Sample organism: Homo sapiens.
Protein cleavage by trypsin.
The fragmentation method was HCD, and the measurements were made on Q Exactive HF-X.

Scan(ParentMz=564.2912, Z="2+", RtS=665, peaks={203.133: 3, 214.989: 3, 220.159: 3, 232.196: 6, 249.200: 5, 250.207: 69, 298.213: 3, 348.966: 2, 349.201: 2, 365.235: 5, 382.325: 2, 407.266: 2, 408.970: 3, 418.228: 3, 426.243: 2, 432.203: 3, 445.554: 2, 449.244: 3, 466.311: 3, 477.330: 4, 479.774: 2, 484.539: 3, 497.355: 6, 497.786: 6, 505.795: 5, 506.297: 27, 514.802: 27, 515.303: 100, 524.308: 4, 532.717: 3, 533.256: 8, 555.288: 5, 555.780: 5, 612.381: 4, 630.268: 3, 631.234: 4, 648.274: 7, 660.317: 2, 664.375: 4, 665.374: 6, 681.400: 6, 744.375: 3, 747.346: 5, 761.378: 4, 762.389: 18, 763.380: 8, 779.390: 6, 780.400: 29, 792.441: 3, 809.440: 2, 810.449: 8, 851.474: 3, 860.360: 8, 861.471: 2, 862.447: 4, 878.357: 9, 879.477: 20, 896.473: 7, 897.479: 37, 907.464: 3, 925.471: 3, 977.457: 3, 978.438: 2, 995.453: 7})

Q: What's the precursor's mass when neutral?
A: 1126.568 Da, obtained as 2 × (m/z − 1.00728).

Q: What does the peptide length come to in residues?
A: The peptide is 9 residues long.

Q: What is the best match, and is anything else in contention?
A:
1) K(+4.03)SES(+79.97)DK(+4.03)DVK(+4.03) [0.99]

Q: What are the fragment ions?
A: b2-NH3 at 203.133, b2 at 220.159, y2-H2O at 232.196, y2 at 250.207, b3 at 349.201, y3 at 365.235, b4-H3PO4 at 418.228, y8-H3PO4^2 at 449.244, y4 at 497.355, parent-H3PO4^2 at 515.303, b5-H3PO4 at 533.256, parent-H2O^2 at 555.288, parent-NH3^2 at 555.780, y5 at 612.381, b5 at 631.234, b6-H3PO4 at 665.374, y6-H3PO4 at 681.400, y6-H2O at 761.378, y6 at 779.390, b7-H3PO4 at 780.400, y7-H3PO4 at 810.449, b7-H2O at 860.360, b7 at 878.357, b8-H3PO4 at 879.477, y8-H3PO4 at 897.479, b8 at 977.457, y8-NH3 at 978.438, y8 at 995.453

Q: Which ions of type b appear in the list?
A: b2, b3, b5, b7 and b8.